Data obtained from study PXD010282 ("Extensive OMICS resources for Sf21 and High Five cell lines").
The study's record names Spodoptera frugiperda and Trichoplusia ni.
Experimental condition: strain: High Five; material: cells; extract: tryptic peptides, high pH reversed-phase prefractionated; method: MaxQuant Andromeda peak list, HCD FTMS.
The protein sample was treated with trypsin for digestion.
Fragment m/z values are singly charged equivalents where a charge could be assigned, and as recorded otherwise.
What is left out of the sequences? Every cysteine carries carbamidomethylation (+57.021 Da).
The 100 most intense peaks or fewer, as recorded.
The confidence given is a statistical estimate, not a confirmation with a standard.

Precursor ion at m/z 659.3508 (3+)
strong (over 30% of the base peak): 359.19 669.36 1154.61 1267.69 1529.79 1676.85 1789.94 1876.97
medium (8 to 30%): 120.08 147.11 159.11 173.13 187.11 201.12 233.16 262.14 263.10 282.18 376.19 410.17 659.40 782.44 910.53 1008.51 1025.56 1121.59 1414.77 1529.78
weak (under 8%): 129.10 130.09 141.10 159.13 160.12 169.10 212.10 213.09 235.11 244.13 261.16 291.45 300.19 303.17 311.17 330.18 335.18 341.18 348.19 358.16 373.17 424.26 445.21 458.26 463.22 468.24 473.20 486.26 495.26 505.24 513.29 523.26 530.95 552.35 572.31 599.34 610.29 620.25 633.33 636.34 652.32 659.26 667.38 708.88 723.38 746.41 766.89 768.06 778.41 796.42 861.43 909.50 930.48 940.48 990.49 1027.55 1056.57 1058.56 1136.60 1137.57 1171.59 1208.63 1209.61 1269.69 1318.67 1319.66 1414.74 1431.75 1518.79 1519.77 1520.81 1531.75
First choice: VSLFDFLEDKLPNVPDK
How sure: 99%
Other possibilities: n/a
Modifications: none
Molecular formula: C92H142N20O28
Calculated monoisotopic mass: 1975.0302 Da
Precursor error: +0.2 ppm
Explained intensity: 79%
Bond coverage: 15 of 16
Organism: Trichoplusia ni
Order not fixed by the main ion series: P12-N13
Peaks accounted for:
359.19,y3
669.36,y6
1676.85,y14
1876.97,y16
1154.61,y10
1789.94,y15
1267.69,y11
1529.79,y13
159.11,a2
187.11,b2
1025.56,y9
782.44,y7
1414.77,y12
376.19,int. LFD
910.53,y8
263.10,int. FD
173.13,int. SL-CO
120.08,F immonium
233.16,int. LF-CO
282.18,b3-H2O
410.17,int. FDF
262.14,y2
147.11,y1
201.12,int. SL
523.26,int. LFDF
129.10,y1-H2O
261.16,int. LF
341.18,y3-H2O
458.26,y4
311.17,int. PNV
213.09,int. PD
463.22,int. SLFD
235.11,int. FD-CO
486.26,int. LEDK
244.13,y2-H2O
1518.79,b13
424.26,int. LPNV
513.29,y9++
212.10,int. PN
130.09,y1-NH3
1136.60,y10-H2O
335.18,y6++
300.19,b3
373.17,int. EDK
348.19,int. SLF
358.16,int. LED
930.48,y16-NH3++
160.12,a2 M+1
169.10,b2-H2O
1137.57,y10-NH3